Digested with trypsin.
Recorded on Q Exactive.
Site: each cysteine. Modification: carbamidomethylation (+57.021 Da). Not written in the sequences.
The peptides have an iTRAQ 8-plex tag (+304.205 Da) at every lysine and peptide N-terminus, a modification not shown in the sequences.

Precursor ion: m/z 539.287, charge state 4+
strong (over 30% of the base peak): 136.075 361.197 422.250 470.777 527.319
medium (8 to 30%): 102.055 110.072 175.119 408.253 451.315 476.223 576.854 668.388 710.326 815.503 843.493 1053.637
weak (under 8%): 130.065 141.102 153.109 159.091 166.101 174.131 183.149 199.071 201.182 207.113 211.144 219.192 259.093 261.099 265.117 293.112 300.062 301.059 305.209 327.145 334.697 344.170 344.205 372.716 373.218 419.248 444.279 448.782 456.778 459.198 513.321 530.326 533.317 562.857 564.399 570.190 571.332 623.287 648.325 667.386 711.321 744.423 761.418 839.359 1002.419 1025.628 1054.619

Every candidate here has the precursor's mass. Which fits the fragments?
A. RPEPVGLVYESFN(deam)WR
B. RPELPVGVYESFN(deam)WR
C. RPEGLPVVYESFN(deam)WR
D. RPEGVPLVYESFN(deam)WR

D.

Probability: 99%
Fragment ions: 102.055 immonium E, 136.075 immonium Y, 159.091 immonium W, 175.119 y1, 183.149 internal PL-CO, 211.144 internal PL, 265.117 internal YE-CO, 293.112 internal YE, 305.209 tag ion, 344.170 y2-NH3, 344.205 b3++, 361.197 y2, 372.716 b4++, 422.250 b5++, 459.198 y3-NH3, 470.777 b6++, 476.223 y3, 527.319 b7++, 576.854 b8++, 623.287 y4, 710.326 y5, 744.423 b4, 815.503 a5, 839.359 y6, 843.493 b5, 1002.419 y7, 1025.628 a7, 1053.637 b7